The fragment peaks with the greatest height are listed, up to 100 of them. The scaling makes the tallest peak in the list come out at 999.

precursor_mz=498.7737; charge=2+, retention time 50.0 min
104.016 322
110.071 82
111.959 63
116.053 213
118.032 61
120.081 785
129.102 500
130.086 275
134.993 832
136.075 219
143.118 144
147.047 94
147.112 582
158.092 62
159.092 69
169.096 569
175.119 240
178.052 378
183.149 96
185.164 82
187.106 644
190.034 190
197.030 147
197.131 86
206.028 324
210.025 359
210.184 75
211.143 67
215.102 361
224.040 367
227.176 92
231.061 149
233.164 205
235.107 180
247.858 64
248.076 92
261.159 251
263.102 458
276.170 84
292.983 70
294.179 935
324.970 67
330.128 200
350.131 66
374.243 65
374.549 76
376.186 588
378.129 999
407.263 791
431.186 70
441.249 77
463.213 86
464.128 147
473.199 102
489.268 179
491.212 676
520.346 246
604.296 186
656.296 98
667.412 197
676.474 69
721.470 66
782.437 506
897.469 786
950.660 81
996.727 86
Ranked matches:
1. VDDFILFK, 99%
Modifications: none; Monoisotopic mass: 995.5328 Da; Neutral mass: 995.533 Da; Order not fixed by the main ion series: none
Peak identities: imm. F at 120.081, y1-H2O at 129.102, y1-NH3 at 130.086, y1 at 147.112, a2 at 187.106, b2 at 215.102, y2-H2O at 276.170, y2 at 294.179, b3 at 330.128, FIL internal at 374.243, DFI internal at 376.186, DDF internal at 378.129, y3 at 407.263, DFIL internal at 489.268, DDFI internal at 491.212, y4 at 520.346, y5 at 667.412, y6 at 782.437, y7 at 897.469

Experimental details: The digesting enzyme was trypsin. Recorded on Q Exactive HF.